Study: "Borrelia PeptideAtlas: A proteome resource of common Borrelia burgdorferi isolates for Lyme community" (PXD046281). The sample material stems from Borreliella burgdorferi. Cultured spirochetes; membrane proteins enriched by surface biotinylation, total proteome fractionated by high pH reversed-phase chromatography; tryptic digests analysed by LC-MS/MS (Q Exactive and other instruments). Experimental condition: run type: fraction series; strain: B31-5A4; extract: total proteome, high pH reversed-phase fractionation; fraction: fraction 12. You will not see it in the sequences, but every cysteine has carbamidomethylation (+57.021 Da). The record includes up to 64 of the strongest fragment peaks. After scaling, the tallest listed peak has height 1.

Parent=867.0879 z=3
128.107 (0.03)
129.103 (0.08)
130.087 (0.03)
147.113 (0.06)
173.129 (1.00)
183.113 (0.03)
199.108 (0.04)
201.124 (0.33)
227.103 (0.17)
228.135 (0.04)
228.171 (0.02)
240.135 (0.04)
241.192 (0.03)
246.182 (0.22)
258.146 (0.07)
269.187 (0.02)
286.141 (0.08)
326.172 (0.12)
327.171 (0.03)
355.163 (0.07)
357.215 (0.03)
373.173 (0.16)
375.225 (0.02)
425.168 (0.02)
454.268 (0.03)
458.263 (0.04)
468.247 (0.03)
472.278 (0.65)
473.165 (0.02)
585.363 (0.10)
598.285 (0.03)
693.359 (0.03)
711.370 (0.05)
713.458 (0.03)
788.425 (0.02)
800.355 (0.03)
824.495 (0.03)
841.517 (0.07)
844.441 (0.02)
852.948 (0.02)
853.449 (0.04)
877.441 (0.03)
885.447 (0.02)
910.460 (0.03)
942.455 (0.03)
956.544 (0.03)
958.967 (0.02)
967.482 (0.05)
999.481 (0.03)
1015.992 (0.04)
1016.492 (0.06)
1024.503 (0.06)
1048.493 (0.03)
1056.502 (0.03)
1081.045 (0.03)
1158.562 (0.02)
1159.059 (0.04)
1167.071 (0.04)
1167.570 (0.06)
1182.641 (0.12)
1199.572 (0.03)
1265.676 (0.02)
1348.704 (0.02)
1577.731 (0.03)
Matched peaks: nothing assigned
Call: no confident match